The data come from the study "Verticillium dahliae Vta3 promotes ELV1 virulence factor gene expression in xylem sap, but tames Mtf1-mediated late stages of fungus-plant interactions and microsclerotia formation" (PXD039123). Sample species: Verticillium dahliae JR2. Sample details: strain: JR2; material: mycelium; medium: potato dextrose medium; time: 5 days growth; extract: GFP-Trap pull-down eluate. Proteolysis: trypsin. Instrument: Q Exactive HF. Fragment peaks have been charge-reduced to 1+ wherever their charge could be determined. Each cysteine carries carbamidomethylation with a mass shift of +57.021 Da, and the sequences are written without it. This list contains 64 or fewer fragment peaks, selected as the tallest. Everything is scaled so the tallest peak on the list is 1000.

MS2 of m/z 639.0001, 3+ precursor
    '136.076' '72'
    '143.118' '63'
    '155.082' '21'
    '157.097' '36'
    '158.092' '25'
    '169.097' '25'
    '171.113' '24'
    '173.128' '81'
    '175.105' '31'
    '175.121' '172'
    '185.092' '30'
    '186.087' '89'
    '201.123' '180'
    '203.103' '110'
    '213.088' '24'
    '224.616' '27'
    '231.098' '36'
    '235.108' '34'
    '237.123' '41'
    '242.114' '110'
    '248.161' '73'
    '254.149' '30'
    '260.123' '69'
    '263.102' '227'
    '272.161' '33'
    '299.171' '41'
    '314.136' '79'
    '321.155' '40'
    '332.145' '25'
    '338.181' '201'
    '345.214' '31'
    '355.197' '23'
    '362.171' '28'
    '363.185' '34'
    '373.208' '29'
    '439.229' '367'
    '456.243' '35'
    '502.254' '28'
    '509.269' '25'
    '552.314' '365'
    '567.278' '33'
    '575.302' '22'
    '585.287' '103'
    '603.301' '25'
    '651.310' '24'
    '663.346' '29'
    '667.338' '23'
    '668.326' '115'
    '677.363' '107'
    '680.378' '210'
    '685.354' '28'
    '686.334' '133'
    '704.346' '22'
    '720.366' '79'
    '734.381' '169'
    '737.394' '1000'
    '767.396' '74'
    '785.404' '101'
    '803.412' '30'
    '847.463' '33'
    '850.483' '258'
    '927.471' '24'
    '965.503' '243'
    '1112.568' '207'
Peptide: TTGITETVFDLGQLTYR - high
PTMs: none | Monoisotopic mass: 1913.9735 Da | Precursor mass error: +2.6 ppm | Matched intensity: 85% | Bond coverage: 14 of 16 | From protein: Guanine nucleotide-binding protein alpha-2 subunit (GPA2, F8SVV4) | Residues: 181-197 | Residues the ladder does not order: T5-E6
Identified fragments:
    '136.076' '72' (imm(Y))
    '143.118' '63' (internal GI-CO)
    '155.082' '21' (?)
    '157.097' '36' (?)
    '158.092' '25' (y1-NH3)
    '169.097' '25' (?)
    '171.113' '24' (internal GI)
    '173.128' '81' (internal TV-CO)
    '175.105' '31' (a2)
    '175.121' '172' (y1)
    '185.092' '30' (b2-H2O)
    '186.087' '89' (internal GQ)
    '201.123' '180' (internal TV)
    '203.103' '110' (b2)
    '213.088' '24' (internal TE-H2O)
    '224.616' '27' (?)
    '231.098' '36' (internal TE)
    '235.108' '34' (internal FD-CO)
    '237.123' '41' (?)
    '242.114' '110' (b3-H2O)
    '248.161' '73' (?)
    '254.149' '30' (internal TGI-H2O)
    '260.123' '69' (b3)
    '263.102' '227' (internal FD)
    '272.161' '33' (internal TGI)
    '299.171' '41' (internal LGQ)
    '314.136' '79' (internal TET-H2O)
    '321.155' '40' (y2-NH3)
    '332.145' '25' (internal TET)
    '338.181' '201' (y2)
    '345.214' '31' (a4)
    '355.197' '23' (b4-H2O)
    '362.171' '28' (internal VFD)
    '363.185' '34' (?)
    '373.208' '29' (b4)
    '439.229' '367' (y3)
    '456.243' '35' (b5-H2O)
    '502.254' '28' (?)
    '509.269' '25' (?)
    '552.314' '365' (y4)
    '567.278' '33' (?)
    '575.302' '22' (a6)
    '585.287' '103' (b6-H2O)
    '603.301' '25' (b6)
    '651.310' '24' (?)
    '663.346' '29' (y5-NH3)
    '667.338' '23' (?)
    '668.326' '115' (?)
    '677.363' '107' (?)
    '680.378' '210' (y5)
    '685.354' '28' (?)
    '686.334' '133' (b7-H2O)
    '704.346' '22' (b7)
    '720.366' '79' (y6-NH3)
    '734.381' '169' (?)
    '737.394' '1000' (y6)
    '767.396' '74' (?)
    '785.404' '101' (b8-H2O)
    '803.412' '30' (b8)
    '847.463' '33' (?)
    '850.483' '258' (y7)
    '927.471' '24' (?)
    '965.503' '243' (y8)
    '1112.568' '207' (y9)